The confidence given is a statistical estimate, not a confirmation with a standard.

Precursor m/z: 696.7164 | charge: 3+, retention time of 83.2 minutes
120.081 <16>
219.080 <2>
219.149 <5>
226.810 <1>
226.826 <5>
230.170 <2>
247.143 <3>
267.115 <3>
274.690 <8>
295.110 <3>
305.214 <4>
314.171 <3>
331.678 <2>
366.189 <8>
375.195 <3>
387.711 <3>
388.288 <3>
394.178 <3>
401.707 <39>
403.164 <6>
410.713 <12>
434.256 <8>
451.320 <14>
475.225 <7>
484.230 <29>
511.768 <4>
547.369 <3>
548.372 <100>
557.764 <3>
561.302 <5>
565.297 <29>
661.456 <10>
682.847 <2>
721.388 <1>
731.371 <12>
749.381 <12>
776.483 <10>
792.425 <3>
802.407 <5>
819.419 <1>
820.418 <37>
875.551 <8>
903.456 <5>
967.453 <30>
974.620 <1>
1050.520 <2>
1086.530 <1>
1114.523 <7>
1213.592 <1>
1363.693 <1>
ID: [+304.2071]-EMPSAM[+15.9949]FVVDLPK[+304.2071]
Certainty: 0.99
Runners-up: none in contention
Modifications: a TMTpro tag on the N-terminus, oxidation on M6 and a TMTpro tag on K13
Error: -0.9 ppm
Intensity explained: 72%
Bonds covered: 11 of 12
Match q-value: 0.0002
Protein: Small ribosomal subunit protein uS2 (rpsB, Q6MGY6)
Location: 156-168
Species: Bdellovibrio bacteriovorus
Neutral mass: 2087.127 Da
Fragment ions:
548.372 → y2
820.418 → b5
967.453 → b6
565.297 → b2
120.081 → imm(F)
451.320 → y1
731.371 → b4-H2O
749.381 → b4
661.456 → y3
776.483 → y4
875.551 → y5
274.690 → y2++
434.256 → b1
1114.523 → b7
403.164 → PSAM[+15.9949] internal
219.149 → FV-CO internal
802.407 → b5-H2O
903.456 → b6-CH4SO
305.214 → tag ion
792.425 → a5
267.115 → M[+15.9949]F-CO internal
247.143 → FV internal
295.110 → M[+15.9949]F internal
394.178 → M[+15.9949]FV internal
314.171 → VVD internal
219.080 → AM[+15.9949] internal
1050.520 → b7-CH4SO
721.388 → a4
1213.592 → b8
1086.530 → a7
974.620 → y6
1363.693 → b10-CH4SO

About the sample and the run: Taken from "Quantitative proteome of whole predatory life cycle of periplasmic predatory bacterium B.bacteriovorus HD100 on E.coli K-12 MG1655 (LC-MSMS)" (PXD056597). The sample was sourced from Bdellovibrio bacteriovorus HD100. Recorded for this sample: strain: HD100 and K-12 MG1655; material: cell pellet; genotype: wild type; medium: Ca/HEPES buffer. Digestion was done with trypsin. Acquisition was done on Orbitrap Fusion Lumos.